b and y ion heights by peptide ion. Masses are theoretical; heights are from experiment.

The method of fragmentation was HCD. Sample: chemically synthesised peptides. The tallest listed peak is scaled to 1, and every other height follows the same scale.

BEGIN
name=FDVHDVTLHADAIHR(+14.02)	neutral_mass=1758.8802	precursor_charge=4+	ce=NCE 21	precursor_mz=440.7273
mz,I(rel),Ion
163.600,0.020,y2^2+
189.135,0.020,y1
250.119,0.020,b4^2+
255.661,0.040,y4^2+
263.103,0.110,b2
278.484,0.110,y7^3+
307.632,0.020,b5^2+
316.179,0.040,y8^3+
326.194,0.150,y2
348.693,0.110,y6^2+
349.861,0.020,y9^3+
355.510,0.020,b9^3+
382.884,0.060,y10^3+
417.222,0.240,y7^2+
417.532,0.020,b11^3+
421.226,0.280,y11^3+
439.278,0.020,y3
466.913,0.520,y12^3+
473.764,0.090,y8^2+
499.936,0.590,y13^3+
510.315,0.020,y4
524.288,0.100,y9^2+
532.762,0.020,b9^2+
538.278,1.000,y14^3+
573.823,0.070,y10^2+
614.257,0.060,b5
625.342,0.080,y5
625.794,0.100,b11^2+
631.336,0.110,y11^2+
661.312,0.200,b12^2+
696.379,0.060,y6
699.865,0.010,y12^2+
713.325,0.020,b6
814.373,0.020,b7
END

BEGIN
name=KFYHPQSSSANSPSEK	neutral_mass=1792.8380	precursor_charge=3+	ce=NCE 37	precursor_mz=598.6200
mz,I(rel),Ion
147.113,0.220,y1
274.140,0.020,y5^2+
276.155,0.130,y2
331.161,0.020,y6^2+
337.176,0.160,b5^2+
363.187,0.170,y3
401.206,0.070,b6^2+
439.234,0.080,b3
444.722,0.030,b7^2+
460.240,1.000,y4
547.272,0.380,y5
567.272,0.030,b10^2+
576.293,0.810,b4
609.784,0.300,y12^2+
624.294,0.030,b11^2+
661.315,0.330,y6
667.810,0.020,b12^2+
678.313,0.090,y13^2+
732.352,0.290,y7
801.404,0.070,b6
819.384,0.320,y8
833.379,0.160,y15^2+
906.416,0.270,y9
993.448,0.780,y10
1121.507,0.110,y11
1133.537,0.040,b10
1218.560,0.530,y12
1247.580,0.030,b11
END

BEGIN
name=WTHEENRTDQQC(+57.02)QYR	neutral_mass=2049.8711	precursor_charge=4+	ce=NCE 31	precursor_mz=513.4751
mz,I(rel),Ion
175.119,0.327,y1
288.134,0.038,b2
313.639,0.096,y4^2+
338.182,0.731,y2
390.504,0.019,b9^3+
425.193,0.058,b3
433.190,0.154,b10^3+
466.241,0.942,y3
475.876,0.019,b11^3+
527.739,0.019,b8^2+
554.236,0.038,b4
585.252,0.558,b9^2+
588.589,0.096,y13^3+
622.271,0.115,y14^3+
626.271,1.000,y4
649.281,0.673,b10^2+
683.278,0.038,b5
713.311,0.250,b11^2+
749.329,0.058,y11^2+
754.330,0.135,y5
793.326,0.038,b12^2+
813.850,0.096,y12^2+
882.389,0.058,y6
END

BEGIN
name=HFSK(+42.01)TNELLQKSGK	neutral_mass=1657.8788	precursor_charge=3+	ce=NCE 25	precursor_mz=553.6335
mz,I(rel),Ion
147.113,0.120,y1
204.134,0.070,y2
285.135,0.310,b2
291.166,0.150,y3
322.164,0.070,b5^2+
330.706,0.170,y6^2+
379.185,0.050,b6^2+
387.248,0.260,y7^2+
419.261,0.170,y4
443.706,1.000,b7^2+
451.769,0.040,y8^2+
500.248,0.240,b8^2+
508.790,0.050,y9^2+
542.272,0.250,b4
547.320,0.580,y5
643.320,0.080,b5
644.367,0.040,y11^2+
660.404,0.930,y6
687.883,0.920,y12^2+
728.383,0.060,b12^2+
756.894,0.070,b13^2+
757.363,0.270,b6
761.417,0.860,y13^2+
773.488,0.380,y7
886.405,0.820,b7
902.531,0.200,y8
999.489,0.310,b8
1016.573,0.060,y9
1240.632,0.060,b10
END